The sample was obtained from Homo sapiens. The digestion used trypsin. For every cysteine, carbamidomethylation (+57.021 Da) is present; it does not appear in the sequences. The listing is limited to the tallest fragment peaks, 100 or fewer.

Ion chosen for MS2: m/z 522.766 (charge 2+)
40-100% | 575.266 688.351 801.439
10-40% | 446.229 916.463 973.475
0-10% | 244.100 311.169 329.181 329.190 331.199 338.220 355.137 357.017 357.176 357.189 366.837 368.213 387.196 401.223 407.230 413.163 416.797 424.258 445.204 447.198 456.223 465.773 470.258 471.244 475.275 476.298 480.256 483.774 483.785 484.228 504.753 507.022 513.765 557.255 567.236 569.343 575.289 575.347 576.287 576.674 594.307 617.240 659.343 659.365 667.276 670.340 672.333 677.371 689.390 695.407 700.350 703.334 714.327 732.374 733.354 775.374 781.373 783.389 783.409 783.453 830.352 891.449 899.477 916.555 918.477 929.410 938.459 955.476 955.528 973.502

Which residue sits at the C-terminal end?
K, that is, lysine.

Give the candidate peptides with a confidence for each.
AGDLLEDSPK (99%)

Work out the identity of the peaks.
329.181 a4; 331.199 y3; 357.176 b4; 401.223 y7 2+; 446.229 y4; 470.258 b5; 471.244 internal-DLLE; 513.765 prec-H2O 2+; 557.255 y5-H2O; 575.266 y5; 670.340 y6-H2O; 688.351 y6; 714.327 b7; 801.439 y7; 916.463 y8; 955.476 y9-H2O; 973.475 y9

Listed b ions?
b4, b5 and b7.

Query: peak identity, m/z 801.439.
Identity of m/z 801.439: y7 - the last 7 residues (LLEDSPK), charge 1+.

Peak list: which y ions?
y3, y4, y5, y6, y7, y8 and y9.